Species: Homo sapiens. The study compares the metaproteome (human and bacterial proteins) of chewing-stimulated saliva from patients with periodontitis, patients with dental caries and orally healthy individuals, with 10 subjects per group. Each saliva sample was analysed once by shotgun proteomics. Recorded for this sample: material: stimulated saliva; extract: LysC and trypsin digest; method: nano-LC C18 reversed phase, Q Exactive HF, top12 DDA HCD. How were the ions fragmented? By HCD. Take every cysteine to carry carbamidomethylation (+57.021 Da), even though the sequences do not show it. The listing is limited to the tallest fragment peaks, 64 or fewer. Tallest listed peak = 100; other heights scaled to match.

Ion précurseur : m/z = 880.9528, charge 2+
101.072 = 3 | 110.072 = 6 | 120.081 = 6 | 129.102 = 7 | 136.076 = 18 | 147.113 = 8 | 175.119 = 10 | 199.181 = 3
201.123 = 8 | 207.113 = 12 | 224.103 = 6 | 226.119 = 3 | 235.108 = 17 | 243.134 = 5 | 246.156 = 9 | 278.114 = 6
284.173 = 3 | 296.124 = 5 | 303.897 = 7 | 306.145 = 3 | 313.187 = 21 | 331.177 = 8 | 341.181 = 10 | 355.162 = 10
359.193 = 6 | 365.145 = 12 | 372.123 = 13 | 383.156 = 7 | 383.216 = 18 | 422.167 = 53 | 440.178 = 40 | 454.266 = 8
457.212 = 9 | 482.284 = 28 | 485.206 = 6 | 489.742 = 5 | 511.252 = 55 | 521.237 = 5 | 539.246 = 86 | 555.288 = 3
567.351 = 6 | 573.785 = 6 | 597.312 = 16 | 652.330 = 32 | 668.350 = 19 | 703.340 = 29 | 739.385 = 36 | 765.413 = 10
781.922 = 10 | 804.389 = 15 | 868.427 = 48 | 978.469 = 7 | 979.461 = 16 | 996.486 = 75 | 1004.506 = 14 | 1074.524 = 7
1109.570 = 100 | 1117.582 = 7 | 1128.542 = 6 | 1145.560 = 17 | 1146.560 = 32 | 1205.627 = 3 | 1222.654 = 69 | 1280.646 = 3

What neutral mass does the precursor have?
Multiplying (m/z − 1.00728) by 2 gives a neutral mass of 1759.891 Da.

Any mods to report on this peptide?
Yes, it is modified: cyclisation to pyroglutamate on the N-terminus.

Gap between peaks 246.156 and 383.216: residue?
Subtraction gives 137.060, which matches the residue mass of histidine (H) (137.059).

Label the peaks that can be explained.
| m/z | ion |
|---|---|
| 101.072 | immonium Q |
| 110.072 | immonium H |
| 175.119 | y1 |
| 246.156 | y2 |
| 278.114 | b3-H2O |
| 296.124 | b3 |
| 341.181 | internal PSGV |
| 355.162 | a4 |
| 365.145 | b4-H2O |
| 383.156 | b4 |
| 383.216 | y3 |
| 422.167 | b5-H2O |
| 440.178 | b5 |
| 454.266 | internal PSGVI |
| 482.284 | y4 |
| 489.742 | y9-H2O++ |
| 511.252 | a6 |
| 521.237 | b6-H2O |
| 539.246 | b6 |
| 555.288 | y10++ |
| 567.351 | internal PSGVIL |
| 597.312 | y5 |
| 652.330 | b7 |
| 668.350 | y6 |
| 739.385 | y7 |
| 765.413 | b8 |
| 781.922 | y15++ |
| 868.427 | y8 |
| 978.469 | y9-H2O |
| 979.461 | y9-NH3 |
| 996.486 | y9 |
| 1004.506 | b10-H2O |
| 1109.570 | y10 |
| 1205.627 | y11-NH3 |
| 1222.654 | y11 |

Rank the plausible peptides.
#1 (pyro)-QSPSGVILQEAADVHAR, high

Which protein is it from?
Desmoplakin (DSP, P15924), residues 986 to 1002.

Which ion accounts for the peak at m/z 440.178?
m/z 440.178 is due to b5, that is, the first 5 residues (QSPSG), charge 1+.